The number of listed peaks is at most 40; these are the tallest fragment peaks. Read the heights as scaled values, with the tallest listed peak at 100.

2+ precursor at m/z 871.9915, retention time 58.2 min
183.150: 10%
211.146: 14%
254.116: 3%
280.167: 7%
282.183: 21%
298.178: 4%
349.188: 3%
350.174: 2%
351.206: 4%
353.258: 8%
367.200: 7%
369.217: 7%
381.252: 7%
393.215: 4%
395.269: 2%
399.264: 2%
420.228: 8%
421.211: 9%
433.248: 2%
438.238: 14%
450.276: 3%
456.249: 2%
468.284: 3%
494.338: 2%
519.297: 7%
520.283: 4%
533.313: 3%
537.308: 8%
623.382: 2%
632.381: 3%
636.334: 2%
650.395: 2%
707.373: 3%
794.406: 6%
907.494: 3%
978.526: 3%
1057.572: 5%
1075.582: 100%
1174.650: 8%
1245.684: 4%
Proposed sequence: LSSPLAVPALSASSLSSR [0.98]
PTMs: none; Calculated monoisotopic mass: 1741.9574 Da; Share of listed intensity explained: 69%; Bond coverage: 9 of 17; Species: Homo sapiens; Neutral mass: 1741.968 Da
Matched peaks: 349.19 y3 | 636.33 y6 | 707.37 y7 | 794.41 y8 | 907.49 y9 | 978.53 y10 | 1075.58 y11 | 1174.65 y12 | 1245.68 y13 | 1057.57 y11-H2O | 367.20 b4-H2O | 650.40 b7-H2O | 183.15 internal PL-CO | 211.15 internal PL | 280.17 internal SPL-H2O | 282.18 internal PLA | 298.18 internal SPL | 369.22 internal SPLA | 381.25 internal PLAV

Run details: The sample comes from Homo sapiens. Fragmentation was carried out by HCD.